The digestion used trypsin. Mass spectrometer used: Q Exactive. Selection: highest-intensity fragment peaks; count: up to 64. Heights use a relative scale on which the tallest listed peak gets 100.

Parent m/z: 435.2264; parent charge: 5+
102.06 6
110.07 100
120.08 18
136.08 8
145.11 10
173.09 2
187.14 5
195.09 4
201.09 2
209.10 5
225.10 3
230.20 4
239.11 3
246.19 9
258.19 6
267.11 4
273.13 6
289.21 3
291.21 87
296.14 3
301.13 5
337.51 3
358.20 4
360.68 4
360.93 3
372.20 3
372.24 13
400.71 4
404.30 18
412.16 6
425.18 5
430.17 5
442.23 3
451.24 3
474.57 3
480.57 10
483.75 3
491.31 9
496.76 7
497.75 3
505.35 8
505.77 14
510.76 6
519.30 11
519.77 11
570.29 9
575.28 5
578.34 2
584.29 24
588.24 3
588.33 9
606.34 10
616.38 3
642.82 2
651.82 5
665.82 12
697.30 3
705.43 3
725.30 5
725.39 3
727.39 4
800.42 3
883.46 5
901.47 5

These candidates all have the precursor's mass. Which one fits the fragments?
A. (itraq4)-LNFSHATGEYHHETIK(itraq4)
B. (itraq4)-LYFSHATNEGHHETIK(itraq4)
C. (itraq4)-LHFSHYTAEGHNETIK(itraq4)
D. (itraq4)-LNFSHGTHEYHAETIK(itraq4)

(itraq4)-LNFSHGTHEYHAETIK(itraq4), choice D. Matched b and y ions by option: 8 for A, 4 for B, 4 for C and 16 for D.

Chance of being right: 0.99
Marked peaks:
291.21 → y1 +K(itraq4)
404.30 → y2 +I
505.35 → y3 +T
705.43 → y5 +AE
258.19 → b1 +(itraq4)-L
372.24 → b2 +N
519.30 → b3 +F
606.34 → b4 +S
372.20 → b5²⁺ +H
800.42 → b6 +G
400.71 → b6²⁺
901.47 → b7 +T
451.24 → b7²⁺
519.77 → b8²⁺ +H
584.29 → b9²⁺ +E
665.82 → b10²⁺ +Y
616.38 → y4-H2O
588.33 → b4-H2O
725.39 → b5-H2O
883.46 → b7-H2O
442.23 → b7-H2O²⁺
510.76 → b8-H2O²⁺
575.28 → b9-H2O²⁺
230.20 → a1
491.31 → a3
578.34 → a4
173.09 → int(AE-CO)
195.09 → int(HG)
201.09 → int(AE)
209.10 → int(HA)
225.10 → int(SH)
239.11 → int(TH)
267.11 → int(HE)
273.13 → int(YH-CO)
296.14 → int(HGT)
301.13 → int(YH)
412.16 → int(HEY-H2O)
425.18 → int(GTHE)
430.17 → int(HEY)
102.06 → imm E
110.07 → imm H
120.08 → imm F
136.08 → imm Y
145.11 → whole tag